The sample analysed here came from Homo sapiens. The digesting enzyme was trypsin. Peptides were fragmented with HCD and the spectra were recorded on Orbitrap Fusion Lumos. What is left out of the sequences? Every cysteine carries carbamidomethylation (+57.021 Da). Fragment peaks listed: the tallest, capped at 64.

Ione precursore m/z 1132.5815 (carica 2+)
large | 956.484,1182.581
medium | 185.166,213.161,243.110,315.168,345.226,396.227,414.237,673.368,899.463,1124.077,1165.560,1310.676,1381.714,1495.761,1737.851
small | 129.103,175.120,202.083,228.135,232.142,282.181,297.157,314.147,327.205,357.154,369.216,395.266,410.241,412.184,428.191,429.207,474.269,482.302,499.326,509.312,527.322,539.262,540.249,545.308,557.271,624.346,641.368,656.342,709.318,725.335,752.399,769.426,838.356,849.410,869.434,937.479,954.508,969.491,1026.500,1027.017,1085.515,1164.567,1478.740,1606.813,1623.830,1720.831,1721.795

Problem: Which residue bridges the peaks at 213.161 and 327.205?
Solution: The distance between the peaks is 114.044, which fits the residue mass of asparagine (N), 114.043.

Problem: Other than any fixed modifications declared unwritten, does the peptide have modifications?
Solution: No, none.

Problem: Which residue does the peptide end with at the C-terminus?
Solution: Arginine (R).

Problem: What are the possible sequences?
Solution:
  VLNSLNQNAKPEGPEQAELGR: 0.99

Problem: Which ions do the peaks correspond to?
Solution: y1+ (175.12), y2+ (232.14), y3+ (345.23), y4+ (474.27), y5+ (545.31), y6+ (673.37), y8+ (899.46), y9+ (956.48), y11+ (1182.58), y12+ (1310.68), y13+ (1381.71), y14+ (1495.76), y15+ (1623.83), y16+ (1737.85), y16++ (869.43), y18++ (969.49), b2+ (213.16), b3+ (327.21), b4+ (414.24), b5+ (527.32), b6+ (641.37), b7+ (769.43), b9+ (954.51), y6-NH3+ (656.34), y11-H2O+ (1164.57), y11-NH3+ (1165.56), y14-NH3+ (1478.74), y16-NH3+ (1720.83), b4-H2O+ (396.23), b5-H2O+ (509.31), b7-NH3+ (752.40), b9-NH3+ (937.48), a2+ (185.17), a5+ (499.33), parent-NH3++ (1124.08), NS internal (202.08), LN internal (228.14), NQ internal (243.11), LNS-H2O internal (297.16), QNA internal (314.15), LNS internal (315.17), NQN internal (357.15), GPEQ internal (412.18), NQNA internal (428.19)

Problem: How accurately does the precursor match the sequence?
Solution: Calculation gives m/z 1132.5851, hence an error of -3.2 ppm.

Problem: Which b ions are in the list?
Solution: b2, b3, b4, b5, b6, b7 and b9.